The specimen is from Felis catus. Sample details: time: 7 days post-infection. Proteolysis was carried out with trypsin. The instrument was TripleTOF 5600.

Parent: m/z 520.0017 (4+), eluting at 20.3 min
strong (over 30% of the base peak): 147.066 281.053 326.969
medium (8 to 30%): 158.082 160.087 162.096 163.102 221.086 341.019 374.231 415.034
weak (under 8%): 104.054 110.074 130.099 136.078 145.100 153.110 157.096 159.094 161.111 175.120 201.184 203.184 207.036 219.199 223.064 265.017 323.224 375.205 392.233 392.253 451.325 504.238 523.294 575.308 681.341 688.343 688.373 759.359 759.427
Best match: [+304.2054]-SMQDATQDHAALEAER 90%
Chemical formula: C77[13C]7H137N26[15N]O32S
Calculated monoisotopic mass: 2075.9849 Da
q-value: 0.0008
Source protein: Cingulin (CGN, A0ABI8AER9)
Observed mass: 2075.978 Da
Identified fragments:
y1 175.120
imm(H) 110.074
b2 523.294
y6 688.373
imm(M) 104.054
b1 392.253
y3 375.205